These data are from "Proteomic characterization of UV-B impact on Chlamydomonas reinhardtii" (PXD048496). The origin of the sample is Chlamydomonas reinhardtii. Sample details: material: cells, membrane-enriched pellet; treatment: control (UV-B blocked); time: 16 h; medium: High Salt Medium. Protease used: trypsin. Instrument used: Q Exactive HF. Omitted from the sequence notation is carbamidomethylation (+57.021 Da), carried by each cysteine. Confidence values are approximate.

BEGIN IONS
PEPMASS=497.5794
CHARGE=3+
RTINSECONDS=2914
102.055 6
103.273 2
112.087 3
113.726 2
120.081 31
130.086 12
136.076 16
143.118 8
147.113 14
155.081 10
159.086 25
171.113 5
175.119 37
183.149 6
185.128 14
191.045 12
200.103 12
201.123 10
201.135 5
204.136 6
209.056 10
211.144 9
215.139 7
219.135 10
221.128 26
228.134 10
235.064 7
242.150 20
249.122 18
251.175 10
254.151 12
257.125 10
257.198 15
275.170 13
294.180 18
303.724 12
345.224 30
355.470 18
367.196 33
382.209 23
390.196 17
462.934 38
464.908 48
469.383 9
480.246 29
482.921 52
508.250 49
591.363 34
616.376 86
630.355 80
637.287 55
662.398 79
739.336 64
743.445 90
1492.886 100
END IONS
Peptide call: AGALNVPEWYDAGK (good, 90%)
Explained intensity: 12% | Source protein: Chlorophyll a-b binding protein, chloroplastic (LhcI-4, Q75VY7) | Position in protein: 96-109 | Species: Chlamydomonas reinhardtii | Residues whose order the peaks leave open: A1-A3, L4-E8, W9-Y10
Labelled peaks:
  102.055 imm E
  130.086 y1-NH3+
  136.076 imm Y
  147.113 y1+
  200.103 b3+
  204.136 y2+
  275.170 y3+
  390.196 y4+
  739.336 y6+